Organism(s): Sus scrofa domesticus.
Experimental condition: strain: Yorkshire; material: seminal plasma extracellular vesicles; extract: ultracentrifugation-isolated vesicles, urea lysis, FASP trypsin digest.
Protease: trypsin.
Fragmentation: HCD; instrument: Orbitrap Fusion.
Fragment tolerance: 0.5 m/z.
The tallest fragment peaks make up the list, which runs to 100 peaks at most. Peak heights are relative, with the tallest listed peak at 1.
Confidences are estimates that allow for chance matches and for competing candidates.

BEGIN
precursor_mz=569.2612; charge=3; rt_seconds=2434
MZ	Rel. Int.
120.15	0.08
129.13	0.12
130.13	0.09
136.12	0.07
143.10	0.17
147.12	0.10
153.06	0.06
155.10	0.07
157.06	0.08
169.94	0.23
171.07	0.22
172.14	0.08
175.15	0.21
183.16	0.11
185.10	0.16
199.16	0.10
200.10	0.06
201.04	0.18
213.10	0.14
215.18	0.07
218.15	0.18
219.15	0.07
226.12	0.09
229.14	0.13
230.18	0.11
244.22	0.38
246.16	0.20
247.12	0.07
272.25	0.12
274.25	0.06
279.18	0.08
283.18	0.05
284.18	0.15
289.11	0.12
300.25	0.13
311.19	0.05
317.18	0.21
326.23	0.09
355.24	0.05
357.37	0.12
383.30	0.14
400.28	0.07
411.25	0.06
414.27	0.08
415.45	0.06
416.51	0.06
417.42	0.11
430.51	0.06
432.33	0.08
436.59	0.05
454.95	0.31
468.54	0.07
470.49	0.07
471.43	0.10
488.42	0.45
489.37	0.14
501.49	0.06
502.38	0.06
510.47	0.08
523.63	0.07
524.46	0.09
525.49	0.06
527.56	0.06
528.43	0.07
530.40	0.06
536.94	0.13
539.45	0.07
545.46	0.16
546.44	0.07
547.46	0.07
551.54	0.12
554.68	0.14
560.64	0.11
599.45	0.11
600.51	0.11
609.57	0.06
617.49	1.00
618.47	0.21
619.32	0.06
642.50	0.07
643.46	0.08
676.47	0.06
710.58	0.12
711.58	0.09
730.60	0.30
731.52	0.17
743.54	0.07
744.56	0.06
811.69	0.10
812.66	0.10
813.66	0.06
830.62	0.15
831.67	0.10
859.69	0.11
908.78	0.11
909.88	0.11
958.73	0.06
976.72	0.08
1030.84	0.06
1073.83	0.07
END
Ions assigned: y1 (175.15), a2 (218.15), b2-17 (229.14), b2 (246.16), y2-17 (272.25), y2 or a3 (289.11), b3-17 (300.25), b3 (317.18), y3 (417.42), y4-17 (471.43), y4 (488.42), y4 iso1 (489.37), b5-17 (528.43), b5 or b10(2+) (545.46), y5-18 (599.45), y5 (617.49), y5 iso1 (618.47), b6 (676.47), y6 (730.60), y6 iso1 (731.52), y7 (859.69)
Peptide call: NMALDMGNEIEAQNR
Conf.: secure
Formula: C67H112N22O26S2
Matched intensity: 36%
Source protein: Synaptosomal-associated protein (SNAP23, A0A287AHK8)
Precursor neutral mass: 1704.762 Da
Residues the ladder does not order: N1-M2, L4-M6, G7-N8, Q13-N14